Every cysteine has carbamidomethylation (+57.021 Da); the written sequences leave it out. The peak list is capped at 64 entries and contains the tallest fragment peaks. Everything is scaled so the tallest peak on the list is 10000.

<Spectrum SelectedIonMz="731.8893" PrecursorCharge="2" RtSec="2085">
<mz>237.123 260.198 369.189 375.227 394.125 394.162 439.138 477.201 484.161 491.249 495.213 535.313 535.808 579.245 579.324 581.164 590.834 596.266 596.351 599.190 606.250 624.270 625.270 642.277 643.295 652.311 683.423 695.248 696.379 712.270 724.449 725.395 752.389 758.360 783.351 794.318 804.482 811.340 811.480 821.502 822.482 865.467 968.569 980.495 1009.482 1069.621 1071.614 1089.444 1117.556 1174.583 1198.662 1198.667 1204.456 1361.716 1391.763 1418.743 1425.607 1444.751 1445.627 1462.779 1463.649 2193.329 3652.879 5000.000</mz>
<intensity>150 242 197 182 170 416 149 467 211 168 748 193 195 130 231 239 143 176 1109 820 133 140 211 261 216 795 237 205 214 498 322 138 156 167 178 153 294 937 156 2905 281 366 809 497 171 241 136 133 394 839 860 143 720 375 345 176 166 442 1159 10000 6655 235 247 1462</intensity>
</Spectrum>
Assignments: {"596.351": "y5", "724.449": "y6", "821.502": "y7", "968.569": "y8", "1069.621": "y9", "535.313": "y9++", "1198.662": "y10", "1361.716": "y11", "394.162": "b3", "495.213": "b4", "642.277": "b5", "369.189": "y3-NH3", "579.324": "y5-NH3", "804.482": "y7-NH3", "590.834": "y10-H2O++", "477.201": "b4-H2O", "624.270": "b5-H2O", "237.123": "a2", "1462.779": "precursor"}
Candidates, best first: {"TYETFPKPLPNR": "99%"}
Formula: C68H103N17O19 | Theoretical neutral mass: 1461.7616 Da | Error: +1.7 ppm | Intensity explained: 48% | Backbone bonds with an ion: 7 of 11 | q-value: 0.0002

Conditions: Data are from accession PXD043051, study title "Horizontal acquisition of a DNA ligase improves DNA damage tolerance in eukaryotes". The origin of the sample is Adineta vaga. Recorded for this sample: material: whole animal soluble protein extract. Peptides were produced with trypsin as the protease. Spectra from timsTOF Pro.